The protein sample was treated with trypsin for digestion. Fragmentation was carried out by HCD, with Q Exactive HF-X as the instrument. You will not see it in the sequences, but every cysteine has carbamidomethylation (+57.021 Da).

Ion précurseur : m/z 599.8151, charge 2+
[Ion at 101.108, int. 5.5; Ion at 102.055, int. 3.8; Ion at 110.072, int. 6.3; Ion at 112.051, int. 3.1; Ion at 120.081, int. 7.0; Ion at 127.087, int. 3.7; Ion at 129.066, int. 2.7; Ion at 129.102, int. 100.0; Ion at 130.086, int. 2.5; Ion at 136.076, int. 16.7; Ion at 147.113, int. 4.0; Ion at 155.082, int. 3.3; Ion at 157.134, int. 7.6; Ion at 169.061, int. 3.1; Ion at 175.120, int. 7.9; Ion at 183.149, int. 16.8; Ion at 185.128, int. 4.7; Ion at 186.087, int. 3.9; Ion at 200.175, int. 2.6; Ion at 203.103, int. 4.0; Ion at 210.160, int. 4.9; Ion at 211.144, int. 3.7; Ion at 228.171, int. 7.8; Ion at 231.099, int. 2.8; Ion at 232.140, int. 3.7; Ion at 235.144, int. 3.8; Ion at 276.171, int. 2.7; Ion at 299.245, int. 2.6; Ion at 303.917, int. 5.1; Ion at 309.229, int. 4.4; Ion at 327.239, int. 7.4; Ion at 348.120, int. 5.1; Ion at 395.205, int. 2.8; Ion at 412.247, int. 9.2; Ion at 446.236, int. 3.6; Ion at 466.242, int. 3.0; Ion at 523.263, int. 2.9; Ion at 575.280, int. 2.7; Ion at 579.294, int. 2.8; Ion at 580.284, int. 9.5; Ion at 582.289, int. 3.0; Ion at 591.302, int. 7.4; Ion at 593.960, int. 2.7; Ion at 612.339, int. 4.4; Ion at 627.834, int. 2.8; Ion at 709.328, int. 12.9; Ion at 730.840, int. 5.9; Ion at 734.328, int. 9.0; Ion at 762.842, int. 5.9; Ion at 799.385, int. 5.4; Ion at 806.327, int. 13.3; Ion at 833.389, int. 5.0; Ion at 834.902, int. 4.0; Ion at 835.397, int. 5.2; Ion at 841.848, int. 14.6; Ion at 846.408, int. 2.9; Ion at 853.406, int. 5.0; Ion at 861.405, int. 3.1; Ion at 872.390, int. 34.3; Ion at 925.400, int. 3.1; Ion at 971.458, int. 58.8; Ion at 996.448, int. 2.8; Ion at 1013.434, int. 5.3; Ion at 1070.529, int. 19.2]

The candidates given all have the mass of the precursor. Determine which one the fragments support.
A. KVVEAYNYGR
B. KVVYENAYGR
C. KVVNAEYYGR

Answer: B
Counting the matched b and y ions gives 8 for A, 11 for B and 8 for C.

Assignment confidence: 99%
What each peak is: 101.108 = a1, 102.055 = immonium E, 136.076 = immonium Y, 175.120 = y1, 186.087 = int NA, 200.175 = a2, 210.160 = b2-H2O, 211.144 = b2-NH3, 228.171 = b2, 232.140 = y2, 299.245 = a3, 309.229 = b3-H2O, 327.239 = b3, 395.205 = y3, 466.242 = y4, 580.284 = y5, 591.302 = prec-NH3²⁺, 709.328 = y6, 872.390 = y7, 971.458 = y8, 1070.529 = y9